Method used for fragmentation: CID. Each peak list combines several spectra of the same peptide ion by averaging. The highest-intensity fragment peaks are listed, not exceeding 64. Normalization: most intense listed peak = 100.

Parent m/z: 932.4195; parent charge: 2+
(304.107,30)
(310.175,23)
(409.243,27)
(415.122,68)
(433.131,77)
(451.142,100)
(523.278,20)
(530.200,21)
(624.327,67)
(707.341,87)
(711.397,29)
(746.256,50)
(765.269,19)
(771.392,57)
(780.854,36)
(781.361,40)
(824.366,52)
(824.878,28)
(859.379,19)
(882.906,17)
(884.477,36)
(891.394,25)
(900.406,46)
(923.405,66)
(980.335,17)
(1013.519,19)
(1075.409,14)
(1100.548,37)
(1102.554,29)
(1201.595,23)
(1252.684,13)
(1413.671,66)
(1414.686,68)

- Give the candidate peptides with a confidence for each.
  #1 ESSM[Oxidation]PDTSELFTNVYK: 99%

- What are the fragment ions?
  m/z 304.107: b3
m/z 310.175: y2
m/z 409.243: y3
m/z 433.131: b4-18
m/z 451.142: b4
m/z 523.278: y4
m/z 530.200: PDTSE internal
m/z 624.327: y5
m/z 707.341: y12^2+
m/z 746.256: b7-18
m/z 771.392: y6
m/z 780.854: y13^2+
m/z 781.361: y13^2+ iso1
m/z 824.366: y14^2+
m/z 824.878: y14^2+ iso1
m/z 859.379: y15-17^2+
m/z 884.477: y7
m/z 900.406: precursor-64^2+
m/z 923.405: precursor-18^2+
m/z 980.335: b9
m/z 1013.519: y8
m/z 1075.409: b10-18
m/z 1100.548: y9
m/z 1201.595: y10
m/z 1413.671: y12
m/z 1414.686: y12 iso1

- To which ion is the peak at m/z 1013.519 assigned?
  That's y8 at m/z 1013.519, in other words the last 8 residues (ELFTNVYK), charge 1+.

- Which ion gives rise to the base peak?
  m/z 451.142 is due to b4, that is, the first 4 residues (ESSM), charge 1+.

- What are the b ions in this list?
  b3, b4 and b9.